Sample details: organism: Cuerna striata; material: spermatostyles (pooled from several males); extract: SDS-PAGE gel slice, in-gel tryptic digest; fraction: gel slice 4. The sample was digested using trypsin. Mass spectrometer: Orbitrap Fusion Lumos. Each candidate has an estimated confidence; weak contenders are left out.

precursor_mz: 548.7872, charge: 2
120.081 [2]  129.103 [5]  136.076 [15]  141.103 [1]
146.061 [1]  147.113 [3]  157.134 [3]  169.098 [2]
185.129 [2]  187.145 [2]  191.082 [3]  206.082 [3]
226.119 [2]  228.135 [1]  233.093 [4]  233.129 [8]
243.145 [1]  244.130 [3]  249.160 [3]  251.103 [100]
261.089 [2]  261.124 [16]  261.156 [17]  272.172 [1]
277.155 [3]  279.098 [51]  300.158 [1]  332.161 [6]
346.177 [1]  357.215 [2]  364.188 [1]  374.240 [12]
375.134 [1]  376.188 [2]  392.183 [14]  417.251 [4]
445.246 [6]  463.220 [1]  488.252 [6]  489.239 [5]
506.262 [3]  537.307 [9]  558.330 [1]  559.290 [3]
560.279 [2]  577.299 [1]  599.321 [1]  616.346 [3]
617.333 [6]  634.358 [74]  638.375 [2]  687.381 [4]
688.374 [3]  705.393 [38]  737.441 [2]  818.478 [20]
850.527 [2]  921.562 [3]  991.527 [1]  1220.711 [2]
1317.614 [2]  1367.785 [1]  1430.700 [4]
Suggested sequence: DYLAPYLNK (very high)
Modified residues: none; Chemical formula: C52H77N11O15; Share of listed intensity explained: 86%; Observed mass: 1095.560 Da; Residues the ladder does not order: D1-Y2
Marked peaks: 251.103 a2+ | 634.358 y5+ | 279.098 b2+ | 705.393 y6+ | 818.478 y7+ | 261.156 y2+ | 261.124 int PY | 136.076 imm Y | 392.183 b3+ | 374.240 y3+ | 537.307 y4+ | 233.129 int PY-CO | 332.161 int APY | 617.333 y5-NH3+ | 488.252 int PYLN | 445.246 int YLAP | 129.103 y1-H2O+ | 249.160 int YL-CO | 244.130 y2-NH3+ | 688.374 y6-NH3+ | 147.113 y1+ | 157.134 int LA-CO | 277.155 int YL | 169.098 int AP | 185.129 int LA | 261.089 b2-H2O+ | 357.215 y3-NH3+ | 560.279 b5+ | 243.145 y2-H2O+ | 364.188 a3+ | 463.220 b4+ | 228.135 int LN | 141.103 int AP-CO